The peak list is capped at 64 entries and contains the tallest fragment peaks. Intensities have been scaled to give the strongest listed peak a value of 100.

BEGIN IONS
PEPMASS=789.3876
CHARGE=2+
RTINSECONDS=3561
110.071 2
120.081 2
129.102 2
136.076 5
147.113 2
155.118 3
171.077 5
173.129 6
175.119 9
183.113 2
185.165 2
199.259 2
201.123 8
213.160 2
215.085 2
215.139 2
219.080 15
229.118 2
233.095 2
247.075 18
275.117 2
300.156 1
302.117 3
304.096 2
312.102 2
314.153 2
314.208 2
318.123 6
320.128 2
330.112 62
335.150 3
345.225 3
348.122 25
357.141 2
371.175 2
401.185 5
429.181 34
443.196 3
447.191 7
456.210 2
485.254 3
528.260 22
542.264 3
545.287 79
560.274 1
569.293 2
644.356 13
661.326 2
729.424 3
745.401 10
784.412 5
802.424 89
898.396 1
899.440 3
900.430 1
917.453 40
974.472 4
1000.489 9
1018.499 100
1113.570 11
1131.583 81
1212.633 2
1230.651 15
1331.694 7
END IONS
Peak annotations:
ion	m/z
y9+	1018.499
y7+	802.424
y10+	1131.583
y4+	545.287
b3-H2O+	330.112
y8+	917.453
b4-H2O+	429.181
b3+	348.122
y4-NH3+	528.260
b2+	247.075
a2+	219.080
y11+	1230.651
y5+	644.356
y10-H2O+	1113.570
y6+	745.401
y1+	175.119
y9-H2O+	1000.489
TV internal	201.123
b4+	447.191
y12+	1331.694
TV-CO internal	173.129
y2-NH3+	318.123
y7-H2O+	784.412
y2+	335.150
b5-H2O+	542.264
y8-H2O+	899.440
TV-H2O internal	183.113
TVL internal	314.208
a3+	320.128
VL internal	213.160
MT-H2O internal	215.085
PLC(+57.02) internal	371.175
b6+	661.326
VL-CO internal	185.165
MT internal	233.095
LT internal	215.139
y11-H2O+	1212.633
b5+	560.274
y8-NH3+	900.430
Rank 1: DMTVLTDGTVPLC(+57.02)R (firm, 99%)
Chemical formula: C65H112N18O23S2
Error: +1.1 ppm
Matched intensity: 92%
Bonds covered: 11 of 13
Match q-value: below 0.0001
Measured neutral mass: 1576.761 Da
Order taken from the database: D1-M2, P11-L12

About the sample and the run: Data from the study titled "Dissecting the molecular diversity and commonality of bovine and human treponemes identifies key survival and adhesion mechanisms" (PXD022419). Conditions of this sample: organism: Treponema phagedenis; material: cell pellet. Digestion was done with trypsin. The instrument in this experiment was Q Exactive.